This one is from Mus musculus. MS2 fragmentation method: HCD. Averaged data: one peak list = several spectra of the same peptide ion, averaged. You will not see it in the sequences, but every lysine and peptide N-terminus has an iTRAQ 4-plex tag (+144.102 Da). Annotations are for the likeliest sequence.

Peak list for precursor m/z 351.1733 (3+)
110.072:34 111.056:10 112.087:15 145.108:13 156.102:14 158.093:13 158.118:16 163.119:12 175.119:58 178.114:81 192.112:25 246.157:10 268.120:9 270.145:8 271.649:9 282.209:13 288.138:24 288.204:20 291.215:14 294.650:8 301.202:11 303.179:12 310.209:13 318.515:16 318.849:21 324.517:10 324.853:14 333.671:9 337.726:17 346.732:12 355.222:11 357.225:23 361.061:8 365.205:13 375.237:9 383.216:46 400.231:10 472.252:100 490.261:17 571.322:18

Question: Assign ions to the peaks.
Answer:
472.252: y4-H3PO4
175.119: y1
383.216: b2
110.072: imm. H
192.112: b2²⁺
357.225: y3-H3PO4
288.204: y2
571.322: y5-H3PO4
318.515: parent-H3PO4³⁺
112.087: imm. R-NH3
158.093: y1-NH3
145.108: cleaved tag
365.205: b2-H2O
355.222: a2
246.157: b1
333.671: b5-H3PO4²⁺

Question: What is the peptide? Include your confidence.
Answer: THVDS(+79.97)LR
Estimated confidence: very strong

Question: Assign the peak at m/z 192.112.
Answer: m/z 192.112 is due to b2²⁺, that is, the first 2 residues (TH), charge 2+.

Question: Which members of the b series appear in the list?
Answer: b1 and b2.

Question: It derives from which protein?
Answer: Apolipoprotein A-I (Apoa1, Q00623), residues 177 to 183.

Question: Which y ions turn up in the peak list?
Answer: y1 and y2.